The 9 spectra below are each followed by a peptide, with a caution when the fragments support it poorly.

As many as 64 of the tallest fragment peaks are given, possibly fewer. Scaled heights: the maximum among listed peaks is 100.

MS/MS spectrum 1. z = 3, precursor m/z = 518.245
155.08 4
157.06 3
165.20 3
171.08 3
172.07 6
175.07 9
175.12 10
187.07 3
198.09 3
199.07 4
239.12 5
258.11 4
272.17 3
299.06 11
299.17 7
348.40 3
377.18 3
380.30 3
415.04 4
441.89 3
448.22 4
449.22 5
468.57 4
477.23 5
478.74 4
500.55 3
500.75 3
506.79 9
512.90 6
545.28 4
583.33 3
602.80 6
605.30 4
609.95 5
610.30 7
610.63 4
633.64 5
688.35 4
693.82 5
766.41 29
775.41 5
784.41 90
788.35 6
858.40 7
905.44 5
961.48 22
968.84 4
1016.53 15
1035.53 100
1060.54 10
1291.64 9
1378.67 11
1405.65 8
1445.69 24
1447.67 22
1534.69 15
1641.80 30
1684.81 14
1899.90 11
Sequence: SSSSGSVGESSSK[+57.0215]GPR
Certainty: 0.70
Runners-up: none
Measured neutral mass: 1551.713 Da
Assigned peaks: y1 175.12, y2 272.17, y7 775.41, y9 961.48, y10 1060.54, y12²⁺ 602.80, y13 1291.64, y14 1378.67, b2 175.07, y5-H2O 583.33, y15-H2O 1447.67, b2-H2O 157.06

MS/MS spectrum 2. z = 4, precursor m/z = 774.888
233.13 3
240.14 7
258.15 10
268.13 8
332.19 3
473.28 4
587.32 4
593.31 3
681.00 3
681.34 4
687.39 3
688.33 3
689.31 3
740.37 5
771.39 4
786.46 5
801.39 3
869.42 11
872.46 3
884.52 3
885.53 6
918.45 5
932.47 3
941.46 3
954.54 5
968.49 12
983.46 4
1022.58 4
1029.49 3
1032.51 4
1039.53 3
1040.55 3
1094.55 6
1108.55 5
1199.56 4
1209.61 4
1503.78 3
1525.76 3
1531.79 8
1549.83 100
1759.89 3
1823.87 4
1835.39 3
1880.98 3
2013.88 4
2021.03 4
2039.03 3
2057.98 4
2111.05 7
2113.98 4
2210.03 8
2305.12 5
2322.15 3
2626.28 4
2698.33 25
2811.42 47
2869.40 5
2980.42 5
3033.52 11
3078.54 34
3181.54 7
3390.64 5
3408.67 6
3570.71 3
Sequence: [+57.0215]-EVLAGRPLFPHVLC[+57.0215]HNC[+57.0215]AVEFNFGQK
Certainty: 0.25
Runners-up: E[+57.0215]VLAGRPLFPHVLC[+57.0215]HNC[+57.0215]AVEFNFGQK [0.10]
Same sequence; the site is what is uncertain.
Measured neutral mass: 3095.523 Da
Assigned peaks for the leading candidate: y3 332.19, y4²⁺ 240.14, y5 593.31, y6 740.37, y7 869.42, y8 968.49, y9 1039.53, y10 1199.56, y23 2698.33, y24 2811.42, b12²⁺ 687.39, b24³⁺ 941.46, b2-H2O 268.13, b9-H2O 1022.58, b16-NH3 1880.98, b18-H2O 2111.05, a2 258.15

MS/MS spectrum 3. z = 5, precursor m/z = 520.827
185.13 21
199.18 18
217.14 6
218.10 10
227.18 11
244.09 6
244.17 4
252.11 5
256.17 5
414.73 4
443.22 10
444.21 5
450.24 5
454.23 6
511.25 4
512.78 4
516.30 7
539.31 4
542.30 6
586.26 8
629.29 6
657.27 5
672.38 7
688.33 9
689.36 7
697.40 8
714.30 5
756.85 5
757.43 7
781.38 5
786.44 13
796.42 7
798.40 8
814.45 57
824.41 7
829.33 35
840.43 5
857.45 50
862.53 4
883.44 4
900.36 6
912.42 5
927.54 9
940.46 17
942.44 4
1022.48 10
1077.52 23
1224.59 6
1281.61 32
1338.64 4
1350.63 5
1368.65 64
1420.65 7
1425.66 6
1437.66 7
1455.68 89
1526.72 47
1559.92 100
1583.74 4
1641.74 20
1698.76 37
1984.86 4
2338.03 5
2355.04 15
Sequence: [+57.0215]-GMGGHGYGGAGDASSGFHGGHFVHMR
Certainty: 0.65
Runners-up: none
Measured neutral mass: 2599.099 Da
Assigned peaks: y3 443.22, y5 689.36, y7 883.44, y8 940.46, y9 1077.52, y10 1224.59, y11 1281.61, y12 1368.65, y13 1455.68, y14 1526.72, y15 1641.74, y16 1698.76, y24 2355.04, y12-H2O 1350.63, y13-H2O 1437.66, y24-NH3 2338.03, a2 218.10, int AGD 244.09, int GGH 252.11

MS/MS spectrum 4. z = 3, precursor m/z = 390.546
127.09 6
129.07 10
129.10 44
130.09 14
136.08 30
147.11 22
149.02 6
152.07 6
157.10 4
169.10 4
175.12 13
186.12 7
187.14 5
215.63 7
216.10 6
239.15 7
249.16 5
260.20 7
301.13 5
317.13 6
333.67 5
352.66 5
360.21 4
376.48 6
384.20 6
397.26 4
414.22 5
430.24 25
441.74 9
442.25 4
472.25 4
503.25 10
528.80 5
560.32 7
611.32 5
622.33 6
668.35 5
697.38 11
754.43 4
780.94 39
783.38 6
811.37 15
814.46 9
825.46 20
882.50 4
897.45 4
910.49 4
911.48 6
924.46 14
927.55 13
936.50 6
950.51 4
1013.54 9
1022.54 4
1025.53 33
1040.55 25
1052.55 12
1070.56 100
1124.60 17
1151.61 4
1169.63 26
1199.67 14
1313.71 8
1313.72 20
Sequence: VGMK[+57.0215]HYHLK
Certainty: 0.65
Runners-up: none
Measured neutral mass: 1168.616 Da
Assigned peaks: y1 147.11, y2 260.20, y3 397.26, y4 560.32, y5 697.38, y6 882.50, y7 1013.54, y8 1070.56, b2 157.10, y1-NH3 130.09, a2 129.10, parent 1169.63, Imm-Y 136.08

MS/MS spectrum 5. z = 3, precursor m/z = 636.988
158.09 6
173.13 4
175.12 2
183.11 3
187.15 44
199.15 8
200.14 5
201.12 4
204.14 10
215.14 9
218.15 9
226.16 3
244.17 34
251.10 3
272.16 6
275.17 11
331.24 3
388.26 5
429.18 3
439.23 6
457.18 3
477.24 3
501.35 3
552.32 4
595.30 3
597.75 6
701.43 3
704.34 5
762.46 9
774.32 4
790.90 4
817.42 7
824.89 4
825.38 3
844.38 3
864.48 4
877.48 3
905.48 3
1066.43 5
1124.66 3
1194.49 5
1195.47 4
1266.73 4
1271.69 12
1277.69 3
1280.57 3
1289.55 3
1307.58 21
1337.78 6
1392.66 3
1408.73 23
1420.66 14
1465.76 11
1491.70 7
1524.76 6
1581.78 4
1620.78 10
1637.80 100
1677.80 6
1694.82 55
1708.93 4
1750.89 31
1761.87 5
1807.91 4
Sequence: TLND[+57.0215]MRQEYEQLIAK
Certainty: 0.35
Runners-up: TLNDM[+57.0215]RQEYEQLIAK [0.20]; [+57.0215]-TLNDMRQEYEQLIAK [0.10]; TLNDMRQEYEQLIAK[+57.0215] [0.05]
Same sequence; the site is what is uncertain.
Measured neutral mass: 1907.942 Da
Assigned peaks for the leading candidate: y2 218.15, y3 331.24, y7 864.48, y10 1277.69, y11 1408.73, y12²⁺ 790.90, y13 1694.82, y14 1807.91, b2 215.14, y2-H2O 200.14, y2-NH3 201.12, y13-NH3 1677.80, a2 187.15

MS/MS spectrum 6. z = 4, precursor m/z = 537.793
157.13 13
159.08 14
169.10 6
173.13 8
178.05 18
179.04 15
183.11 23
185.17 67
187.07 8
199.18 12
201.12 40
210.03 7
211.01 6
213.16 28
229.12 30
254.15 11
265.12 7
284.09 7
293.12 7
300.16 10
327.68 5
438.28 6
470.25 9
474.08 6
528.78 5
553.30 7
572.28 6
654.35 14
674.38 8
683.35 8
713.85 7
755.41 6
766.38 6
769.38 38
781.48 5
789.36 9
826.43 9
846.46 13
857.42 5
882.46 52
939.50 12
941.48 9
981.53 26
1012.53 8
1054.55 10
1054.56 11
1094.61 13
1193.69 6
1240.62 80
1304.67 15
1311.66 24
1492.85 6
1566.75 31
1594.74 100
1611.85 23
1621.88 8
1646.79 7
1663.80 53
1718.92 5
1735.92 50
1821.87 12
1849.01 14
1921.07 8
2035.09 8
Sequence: IDALNENK[+57.0215]VLVLDTDYKK
Certainty: 0.65
Runners-up: IDALNE[+57.0215]NKVLVLDTDYKK [0.05]
Same sequence; the site is what is uncertain.
Measured neutral mass: 2147.143 Da
Assigned peaks for the leading candidate: y3 438.28, y4 553.30, y5 654.35, y5²⁺ 327.68, y6 769.38, y7 882.46, y8 981.53, y9 1094.61, y10 1193.69, y12 1492.85, y13 1621.88, y14 1735.92, y15 1849.01, y17 2035.09, b2 229.12, b3 300.16, b9 1054.55, y14-NH3 1718.92, a2 201.12

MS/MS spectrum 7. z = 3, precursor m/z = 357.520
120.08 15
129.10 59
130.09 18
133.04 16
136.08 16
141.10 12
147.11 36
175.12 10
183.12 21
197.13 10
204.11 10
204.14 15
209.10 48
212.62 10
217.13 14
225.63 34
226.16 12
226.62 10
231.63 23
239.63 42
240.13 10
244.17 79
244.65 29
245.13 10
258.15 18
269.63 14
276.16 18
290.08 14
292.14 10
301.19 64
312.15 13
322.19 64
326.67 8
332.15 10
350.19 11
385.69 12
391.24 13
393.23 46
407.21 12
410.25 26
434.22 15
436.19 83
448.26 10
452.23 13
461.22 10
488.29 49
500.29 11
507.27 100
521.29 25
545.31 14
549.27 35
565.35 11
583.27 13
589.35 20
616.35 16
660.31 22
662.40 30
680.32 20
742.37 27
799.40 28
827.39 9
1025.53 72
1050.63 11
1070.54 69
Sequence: HK[+57.0215]EMPFPK
Certainty: 0.30
Runners-up: [+57.0215]-HKEMPFPK [0.15]; H[+57.0215]KEMPFPK [0.15]; HKE[+57.0215]MPFPK [0.10]
Same sequence; the site is what is uncertain.
Measured neutral mass: 1069.538 Da
Assigned peaks for the leading candidate: y1 147.11, y2 244.17, y3 391.24, y4 488.29, y4²⁺ 244.65, b3 452.23, b3²⁺ 226.62, b4 583.27, b4²⁺ 292.14, b5 680.32, b6 827.39, y1-H2O 129.10, y1-NH3 130.09, y2-H2O 226.16, b3-H2O 434.22, b5-NH3²⁺ 332.15, a6 799.40, parent 1070.54, Imm-F 120.08

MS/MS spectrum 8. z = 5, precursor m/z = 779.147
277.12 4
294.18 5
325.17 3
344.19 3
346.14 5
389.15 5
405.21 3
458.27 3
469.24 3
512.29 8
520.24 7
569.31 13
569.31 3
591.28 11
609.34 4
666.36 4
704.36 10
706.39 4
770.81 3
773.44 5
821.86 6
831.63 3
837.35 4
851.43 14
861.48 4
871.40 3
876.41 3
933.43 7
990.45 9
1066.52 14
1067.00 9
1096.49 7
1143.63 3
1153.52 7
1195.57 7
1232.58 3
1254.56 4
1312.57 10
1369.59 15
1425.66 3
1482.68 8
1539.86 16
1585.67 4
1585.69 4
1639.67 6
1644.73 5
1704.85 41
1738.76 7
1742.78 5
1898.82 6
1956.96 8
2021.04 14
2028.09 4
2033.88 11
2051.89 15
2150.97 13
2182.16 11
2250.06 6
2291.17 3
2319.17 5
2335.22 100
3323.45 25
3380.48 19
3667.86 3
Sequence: AKSPQPPVEEEDEHFDDTVVC[+57.0215]LDTYNC[+57.0215]DLH[+57.0215]FK
Certainty: 0.30
Runners-up: AKSPQPPVEEEDEHFDDTVVC[+57.0215]LDTYNC[+57.0215]D[+57.0215]LHFK [0.10]
Same sequence; the site is what is uncertain.
Measured neutral mass: 3890.699 Da
Assigned peaks for the leading candidate: y2 294.18, y6 876.41, y7 990.45, y8 1153.52, y9 1254.56, y10 1369.59, y11 1482.68, y12²⁺ 821.86, y27 3380.48, b5 512.29, b6 609.34, b7 706.39, b18 2051.89, b19 2150.97, b18-H2O 2033.88, int C[+57.0215]LD 389.15

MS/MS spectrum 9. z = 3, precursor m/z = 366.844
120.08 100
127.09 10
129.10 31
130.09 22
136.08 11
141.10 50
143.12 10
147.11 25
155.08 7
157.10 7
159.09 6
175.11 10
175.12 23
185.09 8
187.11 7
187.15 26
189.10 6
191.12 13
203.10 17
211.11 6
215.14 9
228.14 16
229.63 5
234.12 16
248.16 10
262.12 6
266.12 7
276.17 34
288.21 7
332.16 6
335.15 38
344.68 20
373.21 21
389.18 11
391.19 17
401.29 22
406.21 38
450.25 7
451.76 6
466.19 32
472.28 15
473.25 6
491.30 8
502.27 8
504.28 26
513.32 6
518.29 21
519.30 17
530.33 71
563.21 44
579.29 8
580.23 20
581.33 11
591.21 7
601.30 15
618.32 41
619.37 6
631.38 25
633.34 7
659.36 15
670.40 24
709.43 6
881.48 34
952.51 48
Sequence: [+57.0215]-KYGLNMC[+57.0215]R
Certainty: 0.35
Runners-up: K[+57.0215]YGLNMC[+57.0215]R [0.15]
Same sequence; the site is what is uncertain.
Measured neutral mass: 1097.510 Da
Assigned peaks for the leading candidate: y2 335.15, y3 466.19, y4 580.23, b3 406.21, b5 633.34, y4-NH3 563.21, b2-NH3 332.16, b3-NH3 389.18, b4-NH3 502.27, Imm-Y 136.08

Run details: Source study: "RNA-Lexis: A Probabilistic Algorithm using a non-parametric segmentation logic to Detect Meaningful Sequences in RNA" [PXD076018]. The analysed material came from Homo sapiens. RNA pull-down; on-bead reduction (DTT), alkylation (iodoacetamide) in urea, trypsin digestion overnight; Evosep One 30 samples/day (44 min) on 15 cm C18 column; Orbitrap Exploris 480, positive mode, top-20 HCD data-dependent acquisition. Digestion of the proteins employed trypsin. Spectra were acquired on Orbitrap Exploris 480. Where isotope peaks gave a fragment's charge, it was converted to its singly charged m/z.